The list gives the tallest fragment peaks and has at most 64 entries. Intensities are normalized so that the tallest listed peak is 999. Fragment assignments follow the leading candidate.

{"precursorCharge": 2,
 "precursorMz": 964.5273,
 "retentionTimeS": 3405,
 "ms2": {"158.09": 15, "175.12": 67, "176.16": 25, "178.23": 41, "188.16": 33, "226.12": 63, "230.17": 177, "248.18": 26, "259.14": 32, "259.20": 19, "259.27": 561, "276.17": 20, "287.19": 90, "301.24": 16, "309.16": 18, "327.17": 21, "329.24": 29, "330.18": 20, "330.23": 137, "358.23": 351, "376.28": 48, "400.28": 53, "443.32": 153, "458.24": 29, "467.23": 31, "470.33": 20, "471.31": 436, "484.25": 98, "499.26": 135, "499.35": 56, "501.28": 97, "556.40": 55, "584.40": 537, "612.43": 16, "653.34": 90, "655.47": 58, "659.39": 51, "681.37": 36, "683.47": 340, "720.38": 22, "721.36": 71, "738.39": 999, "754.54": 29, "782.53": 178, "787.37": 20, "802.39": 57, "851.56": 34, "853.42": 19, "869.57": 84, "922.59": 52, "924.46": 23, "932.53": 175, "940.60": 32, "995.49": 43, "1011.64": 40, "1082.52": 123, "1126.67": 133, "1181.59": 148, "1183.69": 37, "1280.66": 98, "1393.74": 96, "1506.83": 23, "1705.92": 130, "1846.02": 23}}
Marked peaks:
ion	m/z
y7-CH4SO+	738.39
b4+	584.40
b3+	471.31
b2+	358.23
b5+	683.47
b6+	782.53
tag ion	230.17
p-CH4SO++	932.53
a3+	443.32
y12-CH4SO+	1181.59
a2+	330.23
b10+	1126.67
y11-CH4SO+	1082.52
y13-CH4SO+	1280.66
y4-NH3+	484.25
y4+	501.28
y14-CH4SO+	1393.74
b1+	287.19
b7+	869.57
y1+	175.12
PQ internal	226.12
a5+	655.47
y7+	802.39
a4+	556.40
b8-H2O+	922.59
y10-CH4SO+	995.49
b9+	1011.64
b11+	1183.69
y6-CH4SO+	681.37
b7-H2O+	851.56
b8+	940.60
y2-NH3+	259.14
a6+	754.54
y9-CH4SO+	924.46
b14-H2O+	1506.83
PQT internal	327.17
y2+	276.17
a1+	259.20
y8-CH4SO+	853.42
PQT-H2O internal	309.16
y1-NH3+	158.09
Hits:
#1 (tmt)-GAILVVSAADGPM(ox)PQTR	0.98
Mods: a TMT 6/10/11-plex tag on the N-terminus and oxidation on M13 | Formula: C80[13C]4H143N22[15N]O26S | Theoretical neutral mass: 1927.0400 Da | Error: +0.0 ppm | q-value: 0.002 | From protein: Elongation factor Tu (tuf, P33166) | Location: 102-118 | Organism: Bacillus subtilis | Precursor neutral mass: 1927.040 Da | Specificity: one end was not made by the enzyme | Stretches of unproven order: P12-M13, P14-Q15

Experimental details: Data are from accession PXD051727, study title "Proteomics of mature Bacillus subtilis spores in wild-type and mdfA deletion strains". Organism: Bacillus subtilis PY79. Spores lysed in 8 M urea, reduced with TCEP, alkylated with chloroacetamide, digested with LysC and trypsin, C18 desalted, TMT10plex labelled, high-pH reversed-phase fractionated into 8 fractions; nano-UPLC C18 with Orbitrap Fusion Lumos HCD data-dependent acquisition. Sample details: strain: PY79; material: mature spores; extract: high pH reversed-phase peptide fraction; fraction: 5. Peptides were generated by digestion with trypsin.